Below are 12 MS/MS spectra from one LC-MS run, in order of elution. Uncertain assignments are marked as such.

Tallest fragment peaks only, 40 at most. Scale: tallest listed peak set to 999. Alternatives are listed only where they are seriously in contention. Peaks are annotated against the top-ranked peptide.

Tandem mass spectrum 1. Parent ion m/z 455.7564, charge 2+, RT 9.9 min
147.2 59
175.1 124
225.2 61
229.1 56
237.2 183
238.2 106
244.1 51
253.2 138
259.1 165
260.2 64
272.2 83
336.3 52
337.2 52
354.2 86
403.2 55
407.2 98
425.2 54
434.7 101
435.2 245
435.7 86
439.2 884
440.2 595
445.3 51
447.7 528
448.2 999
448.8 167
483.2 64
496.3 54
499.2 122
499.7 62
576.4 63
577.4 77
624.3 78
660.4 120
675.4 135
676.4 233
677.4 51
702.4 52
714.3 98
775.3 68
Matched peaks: no ion series assigned
Candidates, best first: unassigned
Neutral mass: 909.498 Da

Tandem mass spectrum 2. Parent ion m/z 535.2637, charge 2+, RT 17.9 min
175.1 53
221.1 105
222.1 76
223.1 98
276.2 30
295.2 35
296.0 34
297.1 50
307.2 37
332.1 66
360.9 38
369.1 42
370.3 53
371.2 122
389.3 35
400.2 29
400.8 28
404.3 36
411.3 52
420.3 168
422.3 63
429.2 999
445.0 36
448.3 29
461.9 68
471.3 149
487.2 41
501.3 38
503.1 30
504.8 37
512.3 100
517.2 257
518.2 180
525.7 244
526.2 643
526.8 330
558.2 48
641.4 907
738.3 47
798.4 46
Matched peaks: 332.1 y3 +PSE, 429.2 y4 +P, 558.2 y5 +E, 370.3 b4, 221.1 b5²⁺ +A, 512.3 b6 +A, 641.4 b7 +E, 738.3 b8 +P, 411.3 y4-H2O, 526.2 prec-H2O²⁺
Candidates, best first: {"RAAAAAEPPSE": "high"}
Molecular formula: C44H72N14O17
Source protein: Uncharacterized protein (AB1Y20_004248, A0AB34J7B9)
Organism: Prymnesium parvum
Neutral mass: 1068.513 Da

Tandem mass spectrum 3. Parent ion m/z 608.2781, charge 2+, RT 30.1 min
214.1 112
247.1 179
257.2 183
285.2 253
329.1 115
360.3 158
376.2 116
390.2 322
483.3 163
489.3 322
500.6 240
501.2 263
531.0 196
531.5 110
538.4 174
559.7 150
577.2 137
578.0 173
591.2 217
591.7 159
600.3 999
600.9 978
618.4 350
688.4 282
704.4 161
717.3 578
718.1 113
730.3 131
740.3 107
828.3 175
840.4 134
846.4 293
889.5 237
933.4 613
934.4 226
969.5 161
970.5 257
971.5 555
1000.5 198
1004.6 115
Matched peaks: no ion series assigned
Candidates, best first: no confident match
Neutral mass: 1214.542 Da

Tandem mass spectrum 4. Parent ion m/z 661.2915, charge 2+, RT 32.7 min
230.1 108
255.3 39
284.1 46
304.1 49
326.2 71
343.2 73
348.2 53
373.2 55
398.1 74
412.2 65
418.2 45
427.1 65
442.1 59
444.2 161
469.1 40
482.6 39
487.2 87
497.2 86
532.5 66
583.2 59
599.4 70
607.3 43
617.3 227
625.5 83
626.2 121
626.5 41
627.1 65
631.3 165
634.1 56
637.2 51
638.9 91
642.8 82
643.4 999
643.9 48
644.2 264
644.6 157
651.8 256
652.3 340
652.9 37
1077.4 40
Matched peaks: no ion series assigned
Candidates, best first: unknown
Neutral mass: 1320.568 Da

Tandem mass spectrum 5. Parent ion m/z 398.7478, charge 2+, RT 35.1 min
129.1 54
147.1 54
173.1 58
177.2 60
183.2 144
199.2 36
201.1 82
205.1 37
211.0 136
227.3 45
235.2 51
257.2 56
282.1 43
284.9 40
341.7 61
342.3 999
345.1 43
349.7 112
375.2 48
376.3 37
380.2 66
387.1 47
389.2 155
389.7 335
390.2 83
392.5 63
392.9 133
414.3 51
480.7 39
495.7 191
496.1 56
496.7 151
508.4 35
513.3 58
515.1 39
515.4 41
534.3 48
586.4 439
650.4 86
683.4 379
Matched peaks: 147.1 y1 +K, 414.3 y4 +GPI, 515.4 y5 +T, 586.4 y6 +A, 683.4 y7 +P, 342.3 y7²⁺, 211.0 b2 +LP, 282.1 b3 +A, 650.4 b7, 129.1 y1-H2O, 183.2 a2, 389.7 prec-H2O²⁺
Candidates, best first: {"LPATGPIK": "high"}
Molecular formula: C37H65N9O10
Source protein: Glycosyltransferase family 28 N-terminal domain-containing protein (AB1Y20_017311, A0AB34JL93)
Organism: Prymnesium parvum
Neutral mass: 795.481 Da

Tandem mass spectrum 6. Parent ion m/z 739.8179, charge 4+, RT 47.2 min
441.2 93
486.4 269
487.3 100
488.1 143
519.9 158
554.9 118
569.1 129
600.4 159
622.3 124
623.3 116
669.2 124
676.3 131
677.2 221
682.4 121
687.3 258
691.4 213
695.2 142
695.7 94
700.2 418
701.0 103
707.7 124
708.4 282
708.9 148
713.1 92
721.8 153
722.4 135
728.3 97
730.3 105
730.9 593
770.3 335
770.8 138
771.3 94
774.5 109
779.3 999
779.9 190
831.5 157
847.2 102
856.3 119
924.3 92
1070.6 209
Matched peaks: no ion series assigned
Candidates, best first: no peptide assigned
Neutral mass: 2955.242 Da

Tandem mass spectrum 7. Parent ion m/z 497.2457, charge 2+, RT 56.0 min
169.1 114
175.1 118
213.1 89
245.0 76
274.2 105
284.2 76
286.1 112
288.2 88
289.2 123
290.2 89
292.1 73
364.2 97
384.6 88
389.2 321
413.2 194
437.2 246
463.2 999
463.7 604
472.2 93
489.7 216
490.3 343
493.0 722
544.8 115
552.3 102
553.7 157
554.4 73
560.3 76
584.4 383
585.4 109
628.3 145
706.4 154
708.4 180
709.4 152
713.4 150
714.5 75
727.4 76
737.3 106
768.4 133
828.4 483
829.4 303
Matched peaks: no ion series assigned
Candidates, best first: no confident match
Neutral mass: 992.477 Da

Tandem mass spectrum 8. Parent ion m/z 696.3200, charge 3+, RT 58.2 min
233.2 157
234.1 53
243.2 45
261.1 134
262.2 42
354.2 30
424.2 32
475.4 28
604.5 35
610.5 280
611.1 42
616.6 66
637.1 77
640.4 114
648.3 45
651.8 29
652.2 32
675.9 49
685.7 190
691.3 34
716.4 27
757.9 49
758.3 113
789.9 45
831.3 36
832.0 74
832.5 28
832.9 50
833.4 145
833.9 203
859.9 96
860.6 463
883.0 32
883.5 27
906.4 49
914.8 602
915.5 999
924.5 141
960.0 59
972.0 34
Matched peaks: no ion series assigned
Candidates, best first: unknown
Neutral mass: 2085.938 Da

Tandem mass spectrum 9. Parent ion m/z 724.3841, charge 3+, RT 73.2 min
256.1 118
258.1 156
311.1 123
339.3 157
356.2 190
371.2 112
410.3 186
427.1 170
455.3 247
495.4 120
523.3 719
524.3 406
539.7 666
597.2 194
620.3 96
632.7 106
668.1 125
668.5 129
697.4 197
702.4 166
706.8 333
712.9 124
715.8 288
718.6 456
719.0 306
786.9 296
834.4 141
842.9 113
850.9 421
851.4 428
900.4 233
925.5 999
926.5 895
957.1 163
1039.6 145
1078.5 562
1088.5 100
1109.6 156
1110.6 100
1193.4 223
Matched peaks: no ion series assigned
Candidates, best first: none found
Neutral mass: 2170.130 Da

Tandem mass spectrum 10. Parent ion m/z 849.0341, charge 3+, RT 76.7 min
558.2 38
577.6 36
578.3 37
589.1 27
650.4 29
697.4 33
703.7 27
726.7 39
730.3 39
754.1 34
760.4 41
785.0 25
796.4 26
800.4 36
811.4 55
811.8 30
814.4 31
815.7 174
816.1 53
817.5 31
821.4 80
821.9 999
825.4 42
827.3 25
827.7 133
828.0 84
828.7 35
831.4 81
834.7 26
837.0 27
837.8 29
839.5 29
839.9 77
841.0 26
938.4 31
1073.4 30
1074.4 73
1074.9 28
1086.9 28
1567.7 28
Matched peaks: no ion series assigned
Candidates, best first: no peptide assigned
Neutral mass: 2544.080 Da

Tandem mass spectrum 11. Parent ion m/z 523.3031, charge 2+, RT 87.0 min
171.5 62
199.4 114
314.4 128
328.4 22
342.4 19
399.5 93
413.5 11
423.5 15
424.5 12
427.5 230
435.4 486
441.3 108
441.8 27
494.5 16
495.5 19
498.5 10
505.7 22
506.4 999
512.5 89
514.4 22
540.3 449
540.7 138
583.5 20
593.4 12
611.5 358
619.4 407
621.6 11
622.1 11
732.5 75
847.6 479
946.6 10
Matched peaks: no ion series assigned
Candidates, best first: unassigned
Neutral mass: 1044.592 Da

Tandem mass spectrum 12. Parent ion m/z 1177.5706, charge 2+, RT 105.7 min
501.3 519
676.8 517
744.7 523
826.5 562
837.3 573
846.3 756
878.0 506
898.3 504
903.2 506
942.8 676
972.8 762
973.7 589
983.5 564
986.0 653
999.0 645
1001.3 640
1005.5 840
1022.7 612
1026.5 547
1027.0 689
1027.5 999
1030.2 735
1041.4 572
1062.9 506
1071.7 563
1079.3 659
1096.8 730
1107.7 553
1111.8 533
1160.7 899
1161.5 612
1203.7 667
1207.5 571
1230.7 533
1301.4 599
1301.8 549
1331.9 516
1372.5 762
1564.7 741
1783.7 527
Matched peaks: no ion series assigned
Candidates, best first: unidentified
Neutral mass: 2353.127 Da

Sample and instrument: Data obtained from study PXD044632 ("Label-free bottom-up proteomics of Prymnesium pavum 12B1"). Organism of origin: Prymnesium parvum. Conditions of this sample: strain: 12B1; material: lyophilized cell pellet; extract: tryptic peptides (urea/SDS lysate). Digestion enzyme: trypsin. Fragmentation by CID; spectra measured on Orbitrap Fusion. Fragments were measured at unit resolution, so match them within 0.5 m/z.